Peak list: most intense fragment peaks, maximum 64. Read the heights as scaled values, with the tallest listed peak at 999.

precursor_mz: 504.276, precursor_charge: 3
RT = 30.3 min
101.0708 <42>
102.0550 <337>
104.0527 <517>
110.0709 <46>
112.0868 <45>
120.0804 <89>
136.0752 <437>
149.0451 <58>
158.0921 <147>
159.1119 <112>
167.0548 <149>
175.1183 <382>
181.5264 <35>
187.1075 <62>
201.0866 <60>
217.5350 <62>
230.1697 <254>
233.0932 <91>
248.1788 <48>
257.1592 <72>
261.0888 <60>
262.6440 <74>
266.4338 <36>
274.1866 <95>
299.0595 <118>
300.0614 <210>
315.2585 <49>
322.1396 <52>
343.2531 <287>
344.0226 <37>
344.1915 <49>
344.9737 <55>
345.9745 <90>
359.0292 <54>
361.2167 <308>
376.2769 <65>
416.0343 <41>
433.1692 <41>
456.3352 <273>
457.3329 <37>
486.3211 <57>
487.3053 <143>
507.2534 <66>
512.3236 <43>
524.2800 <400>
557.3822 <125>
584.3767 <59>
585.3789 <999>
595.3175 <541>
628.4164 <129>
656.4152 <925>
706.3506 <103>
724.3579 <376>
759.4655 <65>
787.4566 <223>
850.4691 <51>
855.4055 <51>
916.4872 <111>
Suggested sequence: [+229.1629]-LLEAMEAYSVR
Match confidence: 99%
PTMs: a TMT 6/10/11-plex tag on the N-terminus | Molecular formula: C64[13C]4H112N15[15N]O20S | Calculated mass: 1509.8064 Da | Backbone bonds with an ion: 10 of 10 | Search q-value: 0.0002 | Protein match: UDP-glucose 4-epimerase (GALE, A0A8V0YTL8) | Protein positions: 115-125 | Taxon: Gallus gallus | Order taken from the database: none
Peaks accounted for:
585.3789 → b3
656.4152 → b4
595.3175 → y5
104.0527 → Imm-M
136.0752 → Imm-Y
524.2800 → y4
175.1183 → y1
724.3579 → y6
102.0550 → Imm-E
361.2167 → y3
343.2531 → b1
456.3352 → b2
230.1697 → intact tag
787.4566 → b5
158.0921 → y1-NH3
628.4164 → a4
557.3822 → a3
159.1119 → internal SV-CO
706.3506 → y6-H2O
274.1866 → y2
233.0932 → internal ME-CO
262.6440 → y4++
257.1592 → y2-NH3
507.2534 → y4-NH3
759.4655 → a5
187.1075 → internal SV
201.0866 → internal EA
261.0888 → internal ME
322.1396 → internal AYS
855.4055 → y7
344.1915 → y3-NH3
315.2585 → a1
112.0868 → Imm-R-NH3

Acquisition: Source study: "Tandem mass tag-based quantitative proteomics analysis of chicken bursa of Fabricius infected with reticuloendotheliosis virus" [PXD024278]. The sample comes from Gallus gallus. Experimental condition: strain: specific-pathogen-free chicken; material: bursa of Fabricius; fraction: 5. Protease for the digest: trypsin. Spectra were recorded on Q Exactive Plus using HCD fragmentation.